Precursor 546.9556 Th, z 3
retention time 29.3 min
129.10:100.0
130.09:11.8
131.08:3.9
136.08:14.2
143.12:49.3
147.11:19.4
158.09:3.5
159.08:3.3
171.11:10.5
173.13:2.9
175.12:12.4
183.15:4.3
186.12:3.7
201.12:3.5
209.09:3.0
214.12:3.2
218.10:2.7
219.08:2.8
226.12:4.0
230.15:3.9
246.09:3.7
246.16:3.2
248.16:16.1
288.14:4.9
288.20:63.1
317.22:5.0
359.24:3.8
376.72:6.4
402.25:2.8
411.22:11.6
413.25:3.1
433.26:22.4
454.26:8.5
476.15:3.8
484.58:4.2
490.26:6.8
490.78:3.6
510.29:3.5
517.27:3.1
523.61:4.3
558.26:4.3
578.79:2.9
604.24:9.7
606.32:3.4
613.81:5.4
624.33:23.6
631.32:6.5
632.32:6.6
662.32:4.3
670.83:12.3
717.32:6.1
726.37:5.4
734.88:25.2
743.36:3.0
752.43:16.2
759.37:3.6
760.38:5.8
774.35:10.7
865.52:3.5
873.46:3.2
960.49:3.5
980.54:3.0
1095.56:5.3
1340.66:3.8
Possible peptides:
1) AVKNMDDIKNVYTK (prob. 0.99)
Calculated mass: 1637.8447 Da; Precursor error: +0.2 ppm; Matched intensity: 68%; Precursor neutral mass: 1637.845 Da; Order not fixed by the main ion series: A1-V2
Peak identities:
129.10  y1-H2O
130.09  y1-NH3
136.08  imm(Y)
143.12  a2
147.11  y1
171.11  b2
186.12  internal-NV-CO
214.12  internal-NV
218.10  internal-NM-CO
230.15  y2-H2O
246.09  internal-NM
248.16  y2
376.72  y6^2+
411.22  y3
413.25  b4
433.26  y7^2+
476.15  internal-NMDD
490.26  y12^3+
490.78  y8^2+
510.29  y4
606.32  y5-H2O
613.81  y10^2+
624.33  y5
662.32  y11-NH3^2+
670.83  y11^2+
726.37  y12-NH3^2+
734.88  y12^2+
752.43  y6
774.35  b7
865.52  y7
980.54  y8
1095.56  y9
1340.66  y11

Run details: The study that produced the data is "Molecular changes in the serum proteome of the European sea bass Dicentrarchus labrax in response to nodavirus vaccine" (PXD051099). This one is from Dicentrarchus labrax. Conditions of this sample: material: blood serum. Enzymatic digestion was performed using trypsin. The instrument was Orbitrap Exploris 480.